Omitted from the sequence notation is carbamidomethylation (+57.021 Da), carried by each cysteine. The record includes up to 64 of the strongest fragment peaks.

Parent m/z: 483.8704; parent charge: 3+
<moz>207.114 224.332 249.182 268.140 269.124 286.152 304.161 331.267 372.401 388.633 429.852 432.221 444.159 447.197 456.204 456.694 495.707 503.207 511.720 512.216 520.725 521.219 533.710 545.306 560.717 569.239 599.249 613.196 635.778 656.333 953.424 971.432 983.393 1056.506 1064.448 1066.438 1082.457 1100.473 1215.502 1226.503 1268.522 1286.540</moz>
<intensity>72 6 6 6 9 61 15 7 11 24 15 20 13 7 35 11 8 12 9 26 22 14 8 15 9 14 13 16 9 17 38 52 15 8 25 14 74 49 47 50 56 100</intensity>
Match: YADEMKEIQER and a calcium ion in place of two protons (+37.947 Da), position not fixed by the fragments
Match probability: 90%
From protein: Transcriptional regulator protein Pur-beta (PURB, Q96QR8); Taxon: Homo sapiens
Interpreted peaks:
207.114	a2
286.152	y2-H2O
304.161	y2
388.633	b6^2+
432.221	y3
545.306	y4
599.249	y9-H2O^2+
656.333	y5-H2O
1082.457	y8-H2O
1100.473	y8
1215.502	y9
1268.522	y10-H2O
1286.540	y10

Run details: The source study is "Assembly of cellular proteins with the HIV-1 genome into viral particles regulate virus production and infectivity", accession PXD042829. Sample: Homo sapiens. The sample: strain: Jurkat Flp-In T-REx; material: GFP-trap immunoprecipitate from cell lysate. For digestion, trypsin was used. The mass spectrometer was Q Exactive. Note that fragments of known charge are reported as if singly charged.